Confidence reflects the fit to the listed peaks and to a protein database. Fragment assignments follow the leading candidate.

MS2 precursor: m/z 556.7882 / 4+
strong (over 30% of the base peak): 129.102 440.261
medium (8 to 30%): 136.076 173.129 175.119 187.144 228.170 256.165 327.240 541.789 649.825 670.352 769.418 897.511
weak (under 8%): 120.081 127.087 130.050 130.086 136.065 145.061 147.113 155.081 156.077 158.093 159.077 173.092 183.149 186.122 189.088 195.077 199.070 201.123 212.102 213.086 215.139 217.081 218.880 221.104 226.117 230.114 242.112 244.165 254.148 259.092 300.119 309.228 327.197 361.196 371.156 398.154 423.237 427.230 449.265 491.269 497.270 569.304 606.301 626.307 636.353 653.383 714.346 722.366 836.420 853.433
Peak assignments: 175.119 -> y1, 653.383 -> y6, 327.197 -> y6²⁺, 427.230 -> y8²⁺, 491.269 -> y9²⁺, 541.789 -> y10²⁺, 606.301 -> y11²⁺, 649.825 -> y12²⁺, 228.170 -> b2, 327.240 -> b3, 158.093 -> y1-NH3, 636.353 -> y6-NH3, 309.228 -> b3-H2O
Peptide call: VKVPGSETQSETQAEGPPRAR - fairly high
Elemental formula: C92H154N30O34
Calculated monoisotopic mass: 2223.1244 Da
Precursor mass error: -0.3 ppm
Share of listed intensity explained: 18%
Cleavages seen: 9 of 20
Protein: Vacuolar protein sorting-associated protein IST1 (ALT_7876, A0AAN4PPE2)
Position in protein: 363-383
Order not shown by the fragments: V1-K2, P4-Q9, A14-E15, G16-A20

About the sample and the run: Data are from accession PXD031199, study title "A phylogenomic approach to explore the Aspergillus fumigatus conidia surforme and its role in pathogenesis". Sample conditions: material: conidial surface peptides (trypsin shaving); medium: potato dextrose agar. The enzyme used for digestion was trypsin. Spectra were acquired on Q Exactive HF.